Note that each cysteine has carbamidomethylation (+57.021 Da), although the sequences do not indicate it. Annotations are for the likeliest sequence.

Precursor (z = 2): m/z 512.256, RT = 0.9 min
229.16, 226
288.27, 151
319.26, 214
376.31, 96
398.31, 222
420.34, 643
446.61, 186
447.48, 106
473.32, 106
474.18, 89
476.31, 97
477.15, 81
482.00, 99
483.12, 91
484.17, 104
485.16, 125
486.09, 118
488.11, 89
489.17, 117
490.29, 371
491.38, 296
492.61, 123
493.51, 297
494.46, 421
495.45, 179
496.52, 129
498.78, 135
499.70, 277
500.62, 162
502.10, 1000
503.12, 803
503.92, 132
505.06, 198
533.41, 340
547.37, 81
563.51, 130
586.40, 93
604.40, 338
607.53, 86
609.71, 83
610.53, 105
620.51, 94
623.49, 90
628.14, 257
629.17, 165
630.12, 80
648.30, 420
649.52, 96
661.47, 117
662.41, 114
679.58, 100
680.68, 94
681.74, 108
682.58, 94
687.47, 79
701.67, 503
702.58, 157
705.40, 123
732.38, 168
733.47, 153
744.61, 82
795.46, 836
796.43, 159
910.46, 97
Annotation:
mz,ion
319.26,y_3
420.34,y_4
533.41,y_5
648.30,y_6
795.46,y_7
398.31,y_7^2+
910.46,y_8
229.16,b_2
376.31,b_3
604.40,b_5
705.40,b_6
473.32,b_4-H2O
586.40,b_5-H2O
687.47,b_6-H2O
796.43,y_7 M+1
Possible peptides: {"LDFDLTSGR": "99%"}
Modifications: none | Theoretical neutral mass: 1022.5033 Da | Explained intensity: 31% | Backbone bonds with an ion: 6 of 8 | Neutral mass: 1022.497 Da | Order taken from the database: S7-R9

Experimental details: Enzymatic digestion was performed using trypsin. Tandem mass spectra were obtained on LTQ Orbitrap Velos. Fragments were measured at unit resolution, so match them within 0.5 m/z.